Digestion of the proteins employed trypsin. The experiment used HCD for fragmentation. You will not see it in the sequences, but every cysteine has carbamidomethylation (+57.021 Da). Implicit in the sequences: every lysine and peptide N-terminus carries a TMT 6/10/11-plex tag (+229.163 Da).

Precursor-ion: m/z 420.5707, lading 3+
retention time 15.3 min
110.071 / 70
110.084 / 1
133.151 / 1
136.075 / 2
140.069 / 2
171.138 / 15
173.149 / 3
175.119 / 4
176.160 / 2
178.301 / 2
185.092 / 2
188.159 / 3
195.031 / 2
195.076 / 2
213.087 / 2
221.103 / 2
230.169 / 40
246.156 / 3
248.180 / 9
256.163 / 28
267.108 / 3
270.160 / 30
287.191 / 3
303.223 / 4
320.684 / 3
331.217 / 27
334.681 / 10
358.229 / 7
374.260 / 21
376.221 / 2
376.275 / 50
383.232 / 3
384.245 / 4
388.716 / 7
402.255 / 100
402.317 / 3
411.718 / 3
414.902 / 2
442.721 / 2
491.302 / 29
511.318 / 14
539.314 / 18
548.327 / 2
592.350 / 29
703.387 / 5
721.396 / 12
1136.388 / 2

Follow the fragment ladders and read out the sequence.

The precursor ion at m/z 420.5707 carries charge 3+, so its neutral mass is 1258.690 Da.

y series from the C-terminal end, starting value H2O + H+ (19.018):
y1 376.275: +357.257 = K(+229.16)
y2 491.302: +115.027 = D
y3 592.350: +101.048 = T
y4 721.396: +129.046 = E
MH+ exceeds the last y ion by 538.30, corresponding to a stretch that the mass alone does not identify

b ladder (N-terminus first), start = proton (1.007):
b1 331.217: +330.210 = T with the terminal +229.16
b2 402.255: +71.038 = A
b3 539.314: +137.059 = H

Answer: the peptide is TAHETDK, with calculated mass 1258.692 Da.

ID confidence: very high
Assignments: 402.26 = b2 | 110.07 = immonium H | 376.28 = y1 | 230.17 = whole tag | 270.16 = b3 2+ | 592.35 = y3 | 491.30 = y2 | 331.22 = b1 | 374.26 = a2 | 539.31 = b3 | 511.32 = a3 | 721.40 = y4 | 334.68 = b4 2+ | 703.39 = y4-H2O | 384.25 = b2-H2O | 303.22 = a1 | 246.16 = y2 2+ | 267.11 = int HE | 442.72 = b6 2+